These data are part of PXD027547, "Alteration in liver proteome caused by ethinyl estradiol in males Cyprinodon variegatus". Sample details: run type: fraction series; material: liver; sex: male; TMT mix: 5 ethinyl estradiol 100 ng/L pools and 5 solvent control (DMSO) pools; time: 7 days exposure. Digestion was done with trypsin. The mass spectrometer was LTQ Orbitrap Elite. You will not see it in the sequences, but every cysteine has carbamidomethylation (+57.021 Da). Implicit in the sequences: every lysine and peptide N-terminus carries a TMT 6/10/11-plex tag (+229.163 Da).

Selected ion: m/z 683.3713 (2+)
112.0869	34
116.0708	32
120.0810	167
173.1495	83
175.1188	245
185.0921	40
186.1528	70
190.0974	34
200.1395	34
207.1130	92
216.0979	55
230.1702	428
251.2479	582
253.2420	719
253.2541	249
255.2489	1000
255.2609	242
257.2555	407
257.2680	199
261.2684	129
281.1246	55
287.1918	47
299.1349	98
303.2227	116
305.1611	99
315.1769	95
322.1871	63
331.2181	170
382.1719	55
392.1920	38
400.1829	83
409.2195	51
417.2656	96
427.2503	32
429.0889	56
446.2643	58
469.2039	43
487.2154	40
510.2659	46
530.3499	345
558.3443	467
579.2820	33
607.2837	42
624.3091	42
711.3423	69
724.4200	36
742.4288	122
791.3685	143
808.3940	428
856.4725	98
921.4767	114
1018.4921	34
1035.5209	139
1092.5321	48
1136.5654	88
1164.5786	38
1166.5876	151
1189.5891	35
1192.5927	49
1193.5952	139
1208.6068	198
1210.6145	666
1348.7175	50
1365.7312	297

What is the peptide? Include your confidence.
TNLPSNTSFR
Posterior probability: 99%

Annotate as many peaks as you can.
112.0869 (imm. R-NH3); 120.0810 (imm. F); 175.1188 (y1); 230.1702 (tag ion); 281.1246 (internal PSN-H2O); 299.1349 (internal PSN); 303.2227 (a1); 305.1611 (y2-NH3); 322.1871 (y2); 331.2181 (b1); 392.1920 (y3-NH3); 400.1829 (internal PSNT); 409.2195 (y3); 417.2656 (a2); 427.2503 (b2-H2O); 487.2154 (internal PSNTS); 510.2659 (y4); 530.3499 (a3); 558.3443 (b3); 607.2837 (y5-NH3); 624.3091 (y5); 711.3423 (y6); 724.4200 (b5-H2O); 742.4288 (b5); 791.3685 (y7-NH3); 808.3940 (y7); 856.4725 (b6); 921.4767 (y8); 1018.4921 (y9-NH3); 1035.5209 (y9); 1365.7312 (parent)

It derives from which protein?
Aldehyde oxidase 6 (A0A3Q2DJQ9), residues 906 to 915 (other genes whose proteins hold it: 2).